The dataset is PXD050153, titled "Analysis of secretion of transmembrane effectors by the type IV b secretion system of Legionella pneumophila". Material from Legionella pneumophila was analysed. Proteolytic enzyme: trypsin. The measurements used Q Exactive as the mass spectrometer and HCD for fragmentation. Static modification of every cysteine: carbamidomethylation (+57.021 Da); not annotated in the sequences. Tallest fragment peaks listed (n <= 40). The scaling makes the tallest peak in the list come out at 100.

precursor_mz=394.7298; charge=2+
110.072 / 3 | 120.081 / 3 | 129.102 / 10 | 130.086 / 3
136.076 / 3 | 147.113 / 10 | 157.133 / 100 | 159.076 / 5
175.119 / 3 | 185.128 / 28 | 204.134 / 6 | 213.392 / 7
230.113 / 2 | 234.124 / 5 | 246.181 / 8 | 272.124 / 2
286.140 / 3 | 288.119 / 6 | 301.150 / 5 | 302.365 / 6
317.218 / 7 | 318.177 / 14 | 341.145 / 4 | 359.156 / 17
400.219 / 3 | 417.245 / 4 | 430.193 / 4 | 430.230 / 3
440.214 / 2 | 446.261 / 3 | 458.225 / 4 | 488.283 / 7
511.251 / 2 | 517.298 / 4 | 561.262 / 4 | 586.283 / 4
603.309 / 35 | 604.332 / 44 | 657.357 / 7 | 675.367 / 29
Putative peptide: LASAEAVK
Chance of being right: 0.99
Molecular formula: C34H61N9O12
Precursor mass error: +1.4 ppm
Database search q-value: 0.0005
Order not shown by the fragments: none
Fragment matches:
mz,ion
129.102,y1-18
130.086,y1-17
147.113,y1
157.133,a2
159.076,AS internal
185.128,b2
230.113,ASA internal
246.181,y2
272.124,AEA internal
288.119,SAE internal
317.218,y3
359.156,ASAE internal
446.261,y4
517.298,y5
604.332,y6
657.357,y7-18
675.367,y7